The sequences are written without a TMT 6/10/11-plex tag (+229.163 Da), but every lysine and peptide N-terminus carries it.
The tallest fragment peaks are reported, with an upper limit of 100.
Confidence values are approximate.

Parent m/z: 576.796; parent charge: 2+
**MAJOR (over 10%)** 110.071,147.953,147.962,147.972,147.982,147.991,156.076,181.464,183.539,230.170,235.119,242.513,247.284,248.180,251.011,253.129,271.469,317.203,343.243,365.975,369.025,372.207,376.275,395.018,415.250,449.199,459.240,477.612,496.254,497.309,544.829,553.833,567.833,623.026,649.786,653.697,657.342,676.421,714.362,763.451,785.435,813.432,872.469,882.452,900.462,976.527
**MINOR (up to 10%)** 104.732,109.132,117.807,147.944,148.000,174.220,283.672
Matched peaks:
m/z 110.071: imm H
m/z 156.076: y1
m/z 230.170: whole tag
m/z 235.119: y2-H2O
m/z 253.129: y2
m/z 317.203: b1
m/z 496.254: y5
m/z 657.342: b4
m/z 714.362: b5
m/z 785.435: a6
m/z 813.432: b6
m/z 872.469: a7
m/z 882.452: b7-H2O
m/z 900.462: b7
Interpretation: SPQDGVSPH
How sure: very high
Modified residues: only the fixed ones
Molecular formula: C46[13C]4H78N13[15N]O17
Intensity explained: 40%
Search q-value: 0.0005

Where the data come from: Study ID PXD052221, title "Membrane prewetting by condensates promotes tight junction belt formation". The sample material stems from Canis lupus familiaris. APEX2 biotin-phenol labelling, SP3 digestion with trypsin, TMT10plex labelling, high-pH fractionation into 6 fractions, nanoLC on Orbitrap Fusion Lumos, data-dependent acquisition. Conditions of this sample: strain: MDCK-II. The protein sample was treated with trypsin for digestion. MS used: Orbitrap Fusion Lumos.